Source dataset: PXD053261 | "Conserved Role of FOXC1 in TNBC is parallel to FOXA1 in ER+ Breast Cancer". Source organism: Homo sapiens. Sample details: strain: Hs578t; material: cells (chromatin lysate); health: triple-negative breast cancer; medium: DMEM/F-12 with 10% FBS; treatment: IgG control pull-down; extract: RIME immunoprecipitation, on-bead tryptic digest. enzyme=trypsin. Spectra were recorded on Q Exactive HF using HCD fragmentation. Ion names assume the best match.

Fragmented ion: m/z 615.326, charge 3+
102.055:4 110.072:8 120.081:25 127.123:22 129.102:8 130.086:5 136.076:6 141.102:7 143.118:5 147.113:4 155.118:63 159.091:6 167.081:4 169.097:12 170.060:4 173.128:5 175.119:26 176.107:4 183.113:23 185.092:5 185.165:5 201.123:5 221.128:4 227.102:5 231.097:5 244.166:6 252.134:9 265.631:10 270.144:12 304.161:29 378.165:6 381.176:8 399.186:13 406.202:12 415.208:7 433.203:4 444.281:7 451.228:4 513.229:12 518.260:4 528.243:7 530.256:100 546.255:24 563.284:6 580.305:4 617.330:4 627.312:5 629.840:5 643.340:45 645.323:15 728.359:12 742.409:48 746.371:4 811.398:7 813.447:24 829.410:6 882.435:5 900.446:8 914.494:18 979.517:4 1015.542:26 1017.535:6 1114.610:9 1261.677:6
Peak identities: y_1 +R at 175.12; y_2 +E at 304.16; y_3 +E at 433.20; y_5 +LA at 617.33; y_6 +E at 746.37; b_6 at 643.34; b_8 +AV at 813.45; y_6-H2O at 728.36; b_2-H2O at 185.09; imm(E) at 102.06
Sequence: TTAQLQAVERELAEER - 90%
Mods: none; Monoisotopic mass: 1842.9436 Da; Intensity explained: 20%; From protein: Protein WWC3 (WWC3, Q9ULE0); Protein's organism: Homo sapiens; Measured neutral mass: 1842.956 Da; Residues whose order the peaks leave open: T1-Q6, A7-V8, E9-R10, L12-A13